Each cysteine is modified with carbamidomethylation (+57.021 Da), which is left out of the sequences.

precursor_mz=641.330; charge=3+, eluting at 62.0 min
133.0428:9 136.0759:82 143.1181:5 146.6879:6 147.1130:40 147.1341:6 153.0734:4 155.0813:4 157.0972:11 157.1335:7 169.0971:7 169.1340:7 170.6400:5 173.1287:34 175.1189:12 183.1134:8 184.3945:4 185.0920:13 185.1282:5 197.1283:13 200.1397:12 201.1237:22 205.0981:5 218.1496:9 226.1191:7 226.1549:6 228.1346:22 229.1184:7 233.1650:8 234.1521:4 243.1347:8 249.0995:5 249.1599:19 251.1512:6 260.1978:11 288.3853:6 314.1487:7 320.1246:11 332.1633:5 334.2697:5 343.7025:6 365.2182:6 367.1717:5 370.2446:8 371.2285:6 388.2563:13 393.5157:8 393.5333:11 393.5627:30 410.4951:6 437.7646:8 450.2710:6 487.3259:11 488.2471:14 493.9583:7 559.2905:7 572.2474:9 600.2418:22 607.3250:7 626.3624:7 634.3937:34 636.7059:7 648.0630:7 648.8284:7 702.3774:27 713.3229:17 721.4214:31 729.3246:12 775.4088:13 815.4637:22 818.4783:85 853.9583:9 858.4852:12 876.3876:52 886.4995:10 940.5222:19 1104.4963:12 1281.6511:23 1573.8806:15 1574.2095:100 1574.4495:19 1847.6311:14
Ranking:
1) FGEEHLYIDPSFVQIK, near certain
Formula: C91H132N20O26; Calculated mass: 1920.9622 Da; Share of listed intensity explained: 38%; Backbone bonds with an ion: 11 of 15; Source protein: Transport and Golgi organization protein 1 (A0A3Q0KDP6); Organism: Schistosoma mansoni
Peak annotations: y7 (818.48), immonium Y (136.08), b7 (876.39), y1 (147.11), y5 (634.39), y6 (721.42), b5 (600.24), b6 (713.32), y3 (388.26), b9 (1104.50), y4 (487.33), y2 (260.20), a5 (572.25), y3-H2O (370.24), int. PSFVQ (559.29), int. PSF-H2O (314.15), y3-NH3 (371.23), b2 (205.10), int. PSF (332.16)

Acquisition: The sample analysed here came from Schistosoma mansoni. The proteins underwent trypsin digestion.